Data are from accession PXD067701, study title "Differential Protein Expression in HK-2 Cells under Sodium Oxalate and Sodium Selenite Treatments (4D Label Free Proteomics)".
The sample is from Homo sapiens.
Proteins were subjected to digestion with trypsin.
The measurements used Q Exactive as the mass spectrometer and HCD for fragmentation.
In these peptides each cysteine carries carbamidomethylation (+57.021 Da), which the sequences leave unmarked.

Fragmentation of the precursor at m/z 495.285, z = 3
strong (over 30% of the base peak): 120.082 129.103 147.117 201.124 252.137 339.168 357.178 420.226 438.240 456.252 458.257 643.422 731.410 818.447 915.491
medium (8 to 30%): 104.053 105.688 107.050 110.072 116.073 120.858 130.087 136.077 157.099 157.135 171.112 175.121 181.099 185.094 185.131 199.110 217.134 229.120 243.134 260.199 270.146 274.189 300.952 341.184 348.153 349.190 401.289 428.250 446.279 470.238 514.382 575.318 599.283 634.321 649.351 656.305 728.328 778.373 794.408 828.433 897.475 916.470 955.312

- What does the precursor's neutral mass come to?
  Take the m/z, subtract 1.00728, multiply what remains by 3, and you get 1482.833 Da.

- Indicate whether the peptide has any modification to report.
  Nope.

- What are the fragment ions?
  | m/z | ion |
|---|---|
| 260.199 | y(2) +IK |
| 446.279 | y(3) +W |
| 575.318 | y(4) +E |
| 731.410 | y(6) +GV |
| 818.447 | y(7) +S |
| 915.491 | y(8) +P |
| 458.257 | y(8)++ |
| 199.110 | b(2) +PT |
| 270.146 | b(3) +A |
| 357.178 | b(4) +S |
| 456.252 | b(5) +V |
| 129.103 | y(1)-H2O |
| 130.087 | y(1)-NH3 |
| 897.475 | y(8)-H2O |
| 181.099 | b(2)-H2O |
| 252.137 | b(3)-H2O |
| 339.168 | b(4)-H2O |
| 438.240 | b(5)-H2O |
| 171.112 | a(2) |
| 428.250 | a(5) |
| 157.099 | internal GV |
| 185.094 | internal PS |
| 201.124 | internal VE-CO |
| 229.120 | internal VE |
| 341.184 | internal PSGV |
| 656.305 | internal PSGVEW |

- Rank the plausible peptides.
  PTASVIPSGVEWIK, high, 99%

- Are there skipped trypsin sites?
  There are none.

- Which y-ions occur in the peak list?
  y2, y3, y4, y6, y7 and y8.

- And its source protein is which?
  Sulfide:quinone oxidoreductase, mitochondrial (SQOR, Q9Y6N5), residues 102 to 115.

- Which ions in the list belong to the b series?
  b2, b3, b4 and b5.